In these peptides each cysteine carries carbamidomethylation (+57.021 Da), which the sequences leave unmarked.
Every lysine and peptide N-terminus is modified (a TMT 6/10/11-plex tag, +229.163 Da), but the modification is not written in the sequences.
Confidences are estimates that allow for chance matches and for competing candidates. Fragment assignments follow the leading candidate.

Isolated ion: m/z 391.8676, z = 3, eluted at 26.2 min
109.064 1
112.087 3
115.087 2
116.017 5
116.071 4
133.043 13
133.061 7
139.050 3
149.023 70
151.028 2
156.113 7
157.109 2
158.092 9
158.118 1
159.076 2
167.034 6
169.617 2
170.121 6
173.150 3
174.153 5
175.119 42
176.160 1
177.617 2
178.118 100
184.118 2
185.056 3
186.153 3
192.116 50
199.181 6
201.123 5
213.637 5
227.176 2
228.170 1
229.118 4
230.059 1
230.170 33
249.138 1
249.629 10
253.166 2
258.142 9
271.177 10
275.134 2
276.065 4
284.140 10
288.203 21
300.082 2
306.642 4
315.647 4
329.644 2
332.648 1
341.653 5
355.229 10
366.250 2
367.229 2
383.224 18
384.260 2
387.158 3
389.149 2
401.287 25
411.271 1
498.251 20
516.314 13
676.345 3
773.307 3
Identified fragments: 175.119 is y1, 288.203 is y2, 401.287 is y3, 516.314 is y4, 676.345 is y5, 383.224 is b1, 192.116 is b1^2+, 498.251 is b2, 249.629 is b2^2+, 329.644 is b3^2+, 773.307 is b4, 387.158 is b4^2+, 157.109 is y1-18, 158.092 is y1-17, 271.177 is y2-17, 384.260 is y3-17, 355.229 is a1, 389.149 is int CDL, 112.087 is imm R-17, 133.043 is imm C(cam), 230.170 is cleaved tag
Hits:
#1 H(+15.99)DCDLLR [75%]
#2 something unlisted [25%]
Measured neutral mass: 1172.581 Da

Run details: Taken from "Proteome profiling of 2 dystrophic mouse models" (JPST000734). The specimen is from Mus musculus. Experimental condition: strain: C57BL/6 background; material: tibialis anterior muscle; health: mixed: healthy and Duchenne muscular dystrophy models; time: 80 weeks of age; multiplexed genotypes: wild type, mdx, mdx52 (3 mice each); fraction: IEF fraction 24. The digesting enzyme was trypsin. MS/MS on Q Exactive, fragmentation by HCD.